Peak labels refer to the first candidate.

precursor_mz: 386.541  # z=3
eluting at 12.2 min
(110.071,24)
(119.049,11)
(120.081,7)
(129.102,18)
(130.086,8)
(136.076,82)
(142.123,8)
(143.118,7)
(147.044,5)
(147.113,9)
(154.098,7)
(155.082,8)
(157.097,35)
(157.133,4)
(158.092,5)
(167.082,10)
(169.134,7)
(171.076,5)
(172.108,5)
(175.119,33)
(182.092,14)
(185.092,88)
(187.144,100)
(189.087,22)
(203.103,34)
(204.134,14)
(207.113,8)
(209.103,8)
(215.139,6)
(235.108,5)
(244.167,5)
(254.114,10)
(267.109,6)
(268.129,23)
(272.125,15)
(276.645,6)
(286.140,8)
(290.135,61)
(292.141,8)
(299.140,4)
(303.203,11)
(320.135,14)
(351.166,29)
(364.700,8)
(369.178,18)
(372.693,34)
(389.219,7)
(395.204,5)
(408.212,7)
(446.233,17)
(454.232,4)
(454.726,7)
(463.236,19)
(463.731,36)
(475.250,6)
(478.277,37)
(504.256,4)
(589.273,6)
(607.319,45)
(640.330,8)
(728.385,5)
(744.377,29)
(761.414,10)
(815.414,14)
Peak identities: y1 at 175.119, y4 at 478.277, y5 at 607.319, y6 at 744.377, y6(2+) at 372.693, y7 at 815.414, y7(2+) at 408.212, b2 at 215.139, y1-17 at 158.092, y8-18(2+) at 463.236, y8-17(2+) at 463.731, a2 at 187.144, imm H at 110.071, imm F at 120.081
Peptide: TIQAHEGFVR, secure, 99%
Modified residues: none; Monoisotopic mass: 1156.5989 Da; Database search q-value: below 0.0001; Order not fixed by the main ion series: T1-I2, G7-V9

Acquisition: Sample: Homo sapiens. Proteins were cut into peptides with trypsin. Spectra were recorded on Orbitrap Fusion Lumos using HCD fragmentation.